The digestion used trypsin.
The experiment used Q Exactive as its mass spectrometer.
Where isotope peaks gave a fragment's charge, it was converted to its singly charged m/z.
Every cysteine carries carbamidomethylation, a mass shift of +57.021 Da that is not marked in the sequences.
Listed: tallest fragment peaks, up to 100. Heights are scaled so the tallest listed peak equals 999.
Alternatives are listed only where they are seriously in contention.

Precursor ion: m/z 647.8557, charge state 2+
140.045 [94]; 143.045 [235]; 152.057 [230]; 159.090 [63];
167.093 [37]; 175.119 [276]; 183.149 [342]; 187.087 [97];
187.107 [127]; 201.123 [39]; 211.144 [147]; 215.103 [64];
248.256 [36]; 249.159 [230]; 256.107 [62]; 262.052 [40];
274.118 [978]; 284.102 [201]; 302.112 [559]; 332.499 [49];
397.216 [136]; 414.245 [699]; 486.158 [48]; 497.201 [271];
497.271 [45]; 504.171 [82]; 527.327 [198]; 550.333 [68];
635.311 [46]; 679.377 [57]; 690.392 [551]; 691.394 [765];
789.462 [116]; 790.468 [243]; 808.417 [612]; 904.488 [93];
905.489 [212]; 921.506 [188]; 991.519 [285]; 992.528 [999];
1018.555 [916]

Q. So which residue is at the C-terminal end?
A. R = arginine.

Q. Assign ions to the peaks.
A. y1 +R (175.12) | y4 +VYI (550.33) | y5 +E (679.38) | y6 +Q(deam) (808.42) | y7 +L (921.51) | y8 +P (1018.56) | a2 (249.16)

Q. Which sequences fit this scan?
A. LYPLQ(deam)EVYIR
Match confidence: confident